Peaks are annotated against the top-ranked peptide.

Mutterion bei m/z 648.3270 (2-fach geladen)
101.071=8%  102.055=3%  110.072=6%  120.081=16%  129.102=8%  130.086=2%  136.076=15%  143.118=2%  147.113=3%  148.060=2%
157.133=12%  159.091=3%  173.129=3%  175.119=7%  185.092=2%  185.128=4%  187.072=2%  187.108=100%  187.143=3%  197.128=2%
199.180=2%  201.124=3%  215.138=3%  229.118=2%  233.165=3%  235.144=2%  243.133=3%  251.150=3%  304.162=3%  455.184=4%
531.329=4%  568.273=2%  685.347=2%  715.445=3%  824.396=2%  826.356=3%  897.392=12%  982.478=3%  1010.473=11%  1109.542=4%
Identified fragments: 187.108 [y2 +PA], 455.184 [b3 +WMH], 568.273 [b4 +L], 826.356 [b6 +EE], 897.392 [b7 +A], 1010.473 [b8 +L], 1109.542 [b9 +V], 982.478 [a8], 157.133 [int(AL-CO)], 185.128 [int(AL)], 197.128 [int(VP)], 215.138 [int(LE-CO)], 243.133 [int(LE)], 251.150 [int(HL)], 102.055 [Imm-E], 110.072 [Imm-H], 159.091 [Imm-W]
Best hit: WMHLEEALVPA, probability 0.98
Molecular formula: C60H90N14O16S | Error: +1.1 ppm | Matched intensity: 64% | Cleavages seen: 6 of 10 | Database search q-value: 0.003 | Neutral mass: 1294.639 Da | Order not fixed by the main ion series: W1-H3, P10-A11

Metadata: The origin of the sample is Phormidium sp. OSCR. Recorded for this sample: material: cell pellet; treatment: 13C-bicarbonate (2% 13C); setting: stirred photobioreactor, 16:8 h light:dark. Enzyme: trypsin. Mass spectrometer Q Exactive, fragmentation HCD.